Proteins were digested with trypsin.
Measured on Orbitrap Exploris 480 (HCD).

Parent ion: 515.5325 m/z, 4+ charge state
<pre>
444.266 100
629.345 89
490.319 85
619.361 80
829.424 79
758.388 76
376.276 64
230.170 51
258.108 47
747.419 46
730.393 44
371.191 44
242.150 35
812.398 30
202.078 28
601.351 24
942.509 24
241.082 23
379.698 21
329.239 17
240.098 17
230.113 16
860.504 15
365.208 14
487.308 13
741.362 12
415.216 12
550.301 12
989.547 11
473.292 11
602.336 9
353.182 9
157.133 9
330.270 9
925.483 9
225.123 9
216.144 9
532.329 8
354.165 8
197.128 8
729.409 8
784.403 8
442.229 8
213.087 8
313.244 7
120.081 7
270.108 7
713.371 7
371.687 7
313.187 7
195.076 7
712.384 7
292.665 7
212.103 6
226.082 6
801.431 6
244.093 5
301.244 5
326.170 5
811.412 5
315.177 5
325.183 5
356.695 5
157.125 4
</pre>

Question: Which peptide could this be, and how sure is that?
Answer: (+229.16)-VDANEAIQEIQENK(+229.16)
Reliability: 0.99

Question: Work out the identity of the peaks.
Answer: int(NE-H2O) at 226.08, int(QE-CO) at 230.11, cleaved tag at 230.17, int(QE-H2O) at 240.10, int(IQ) at 242.15, int(NE) at 244.09, int(QE) at 258.11, a1 at 301.24, int(AIQ) at 313.19, b1 at 329.24, int(IQE-H2O) at 353.18, y4-H2O++ at 365.21, int(IQE) at 371.19, y1 at 376.28, int(EAIQ) at 442.23, b2 at 444.27, y2-NH3 at 473.29, a3 at 487.31, y2 at 490.32, y7-H2O++ at 550.30, y3-H2O at 601.35, y3-NH3 at 602.34, y3 at 619.36, b4 at 629.35, y4-H2O at 729.41, y4-NH3 at 730.39, b5-NH3 at 741.36, y4 at 747.42, b5 at 758.39, a6 at 801.43, b6-H2O at 811.41, b6-NH3 at 812.40, b6 at 829.42, y5 at 860.50, b7-NH3 at 925.48, b7 at 942.51, y6 at 989.55

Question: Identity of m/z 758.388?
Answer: The ion at m/z 758.388 is b5, corresponding to the first 5 residues (VDANE), charge 1+.

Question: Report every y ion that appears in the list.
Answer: y1, y2, y3, y4, y5 and y6.

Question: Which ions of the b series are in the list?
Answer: b1, b2, b4, b5, b6 and b7.